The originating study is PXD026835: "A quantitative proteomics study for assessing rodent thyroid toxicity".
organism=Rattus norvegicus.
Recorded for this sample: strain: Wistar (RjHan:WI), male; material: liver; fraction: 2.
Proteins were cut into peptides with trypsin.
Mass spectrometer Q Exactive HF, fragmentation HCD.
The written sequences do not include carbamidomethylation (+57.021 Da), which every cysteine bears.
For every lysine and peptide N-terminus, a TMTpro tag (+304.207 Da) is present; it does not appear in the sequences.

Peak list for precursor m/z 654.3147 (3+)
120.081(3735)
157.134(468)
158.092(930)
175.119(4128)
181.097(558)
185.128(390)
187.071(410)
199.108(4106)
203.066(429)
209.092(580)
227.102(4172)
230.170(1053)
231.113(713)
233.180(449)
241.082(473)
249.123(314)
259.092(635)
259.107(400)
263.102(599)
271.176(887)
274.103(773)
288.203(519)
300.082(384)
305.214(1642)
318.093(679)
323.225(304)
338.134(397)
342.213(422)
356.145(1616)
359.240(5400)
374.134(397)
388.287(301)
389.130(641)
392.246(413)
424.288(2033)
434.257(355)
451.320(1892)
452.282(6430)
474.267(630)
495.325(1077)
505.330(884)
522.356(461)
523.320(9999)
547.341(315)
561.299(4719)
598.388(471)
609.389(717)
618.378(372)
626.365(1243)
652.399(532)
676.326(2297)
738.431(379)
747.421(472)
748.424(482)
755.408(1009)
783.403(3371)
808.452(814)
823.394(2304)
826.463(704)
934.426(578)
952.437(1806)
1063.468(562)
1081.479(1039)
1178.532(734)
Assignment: FAMEPEEFDSDALR
Est. probability: 0.99
Modifications: only the fixed ones
Chemical formula: C80[13C]7H130N18[15N]2O29S
Calculated monoisotopic mass: 1959.9209 Da
Precursor mass error: +0.7 ppm
Protein: Protein disulfide-isomerase A4 (Pdia4, A6K0C9)
Explained peaks: Imm-F 120.081, internal AL-CO 157.134, y1-NH3 158.092, y1 175.119, internal AL 185.128, internal DA 187.071, internal EP-CO 199.108, internal DS 203.066, internal EP-H2O 209.092, internal EP 227.102, internal EE-H2O 241.082, internal EE 259.092, internal FD 263.102, y2-NH3 271.176, internal SDA 274.103, y2 288.203, internal DSD-H2O 300.082, cleaved tag 305.214, internal DSD 318.093, internal EPE-H2O 338.134, y3-NH3 342.213, internal EPE 356.145, y3 359.240, internal DSDA 389.130, a1 424.288, b1 452.282, y4 474.267, a2 495.325, b2 523.320, y5 561.299, a3 626.365, y6 676.326, a4 755.408, b4 783.403, y7 823.394, y8-H2O 934.426, y8 952.437, y9-H2O 1063.468, y9 1081.479, y10 1178.532